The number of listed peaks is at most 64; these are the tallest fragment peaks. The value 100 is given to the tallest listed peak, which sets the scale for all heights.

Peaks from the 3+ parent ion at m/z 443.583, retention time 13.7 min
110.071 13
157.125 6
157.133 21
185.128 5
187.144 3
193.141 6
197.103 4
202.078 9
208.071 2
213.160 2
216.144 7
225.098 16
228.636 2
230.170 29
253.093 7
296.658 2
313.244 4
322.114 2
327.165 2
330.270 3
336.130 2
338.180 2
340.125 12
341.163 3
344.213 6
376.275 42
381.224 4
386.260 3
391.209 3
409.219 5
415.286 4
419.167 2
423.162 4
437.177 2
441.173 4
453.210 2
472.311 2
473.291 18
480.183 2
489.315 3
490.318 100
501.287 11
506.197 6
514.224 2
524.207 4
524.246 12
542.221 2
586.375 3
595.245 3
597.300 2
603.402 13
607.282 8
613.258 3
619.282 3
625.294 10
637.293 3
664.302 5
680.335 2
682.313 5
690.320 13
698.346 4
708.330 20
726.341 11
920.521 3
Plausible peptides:
* ALSHDTTLNK[TMT6plex], 0.99
Theoretical neutral mass: 1327.7299 Da; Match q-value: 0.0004; Order taken from the database: A1-L2, S3-H4
What each peak is:
110.071 13 imm H
157.125 6 ?
157.133 21 a2
185.128 5 b2
187.144 3 ?
193.141 6 ?
197.103 4 int. SH-CO
202.078 9 ?
208.071 2 ?
213.160 2 ?
216.144 7 ?
225.098 16 int. SH
228.636 2 ?
230.170 29 whole tag
253.093 7 int. HD
296.658 2 ?
313.244 4 ?
322.114 2 int. SHD-H2O
327.165 2 ?
330.270 3 ?
336.130 2 ?
338.180 2 int. LSH
340.125 12 int. SHD
341.163 3 ?
344.213 6 y4-NH3++
376.275 42 y1
381.224 4 a4
386.260 3 ?
391.209 3 b4-H2O
409.219 5 b4
415.286 4 ?
419.167 2 ?
423.162 4 ?
437.177 2 ?
441.173 4 int. SHDT
453.210 2 int. LSHD
472.311 2 y2-H2O
473.291 18 y2-NH3
480.183 2 ?
489.315 3 ?
490.318 100 y2
501.287 11 ?
506.197 6 ?
514.224 2 ?
524.207 4 ?
524.246 12 b5
542.221 2 ?
586.375 3 y3-NH3
595.245 3 ?
597.300 2 a6
603.402 13 y3
607.282 8 b6-H2O
613.258 3 ?
619.282 3 ?
625.294 10 b6
637.293 3 ?
664.302 5 ?
680.335 2 ?
682.313 5 ?
690.320 13 ?
698.346 4 a7
708.330 20 b7-H2O
726.341 11 b7
920.521 3 y6

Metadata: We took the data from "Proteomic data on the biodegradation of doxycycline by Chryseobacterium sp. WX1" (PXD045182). The biological source of the sample is Chryseobacterium sp. P567. Experimental condition: strain: WX1; material: cells; time: 24 h; medium: doxycycline degradation medium. The enzyme used for digestion was trypsin. Run on Orbitrap Exploris 480, fragmented with HCD.